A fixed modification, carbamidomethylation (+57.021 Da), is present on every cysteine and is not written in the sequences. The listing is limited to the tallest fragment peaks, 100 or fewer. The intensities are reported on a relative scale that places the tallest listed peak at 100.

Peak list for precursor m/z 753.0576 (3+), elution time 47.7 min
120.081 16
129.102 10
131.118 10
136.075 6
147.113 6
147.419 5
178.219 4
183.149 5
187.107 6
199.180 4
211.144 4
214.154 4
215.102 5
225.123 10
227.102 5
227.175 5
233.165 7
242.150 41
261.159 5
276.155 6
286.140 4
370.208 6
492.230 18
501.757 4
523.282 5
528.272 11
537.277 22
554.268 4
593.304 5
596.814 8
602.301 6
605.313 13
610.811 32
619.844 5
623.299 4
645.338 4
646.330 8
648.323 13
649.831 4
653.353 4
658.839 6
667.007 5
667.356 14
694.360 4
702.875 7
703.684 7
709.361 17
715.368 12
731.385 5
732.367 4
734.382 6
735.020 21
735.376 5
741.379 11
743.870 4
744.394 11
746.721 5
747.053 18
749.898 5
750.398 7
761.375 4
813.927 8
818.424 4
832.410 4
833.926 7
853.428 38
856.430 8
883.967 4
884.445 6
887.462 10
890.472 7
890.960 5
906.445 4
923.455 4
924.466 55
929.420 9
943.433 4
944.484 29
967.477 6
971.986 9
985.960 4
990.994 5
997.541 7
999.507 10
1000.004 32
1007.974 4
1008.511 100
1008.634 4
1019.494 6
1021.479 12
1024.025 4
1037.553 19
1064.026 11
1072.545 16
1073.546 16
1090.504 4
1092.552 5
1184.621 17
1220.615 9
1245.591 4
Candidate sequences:
  IQQNFQRSAFLATFLSEEK (0.99)
Molecular formula: C102H157N27O31
Matched intensity: 65%
Cleavages seen: 15 of 18
Ion assignments:
147.113	y_1
276.155	y_2
492.230	y_4
605.313	y_5
853.428	y_7
924.466	y_8
1037.553	y_9
1184.621	y_10
749.898	y_13++
813.927	y_14++
887.462	y_15++
944.484	y_16++
1008.511	y_17++
1072.545	y_18++
715.368	y_18+++
242.150	b_2
370.208	b_3
501.757	b_8++
1073.546	b_9
537.277	b_9++
1220.615	b_10
610.811	b_10++
667.356	b_11++
702.875	b_12++
129.102	y_1-H2O
999.507	y_17-H2O++
1000.004	y_17-NH3++
1064.026	y_18-NH3++
225.123	b_2-NH3
528.272	b_9-H2O++
602.301	b_10-NH3++
658.839	b_11-NH3++
694.360	b_12-NH3++
744.394	b_13-H2O++
818.424	b_14-NH3++
214.154	a_2
747.053	precursor-H2O+++
233.165	int FL-CO
261.159	int FL
120.081	immonium F
750.398	y_13++ iso1

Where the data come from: Conditions of this sample: run type: standard. Fragmentation = HCD. Material: synthetic peptides.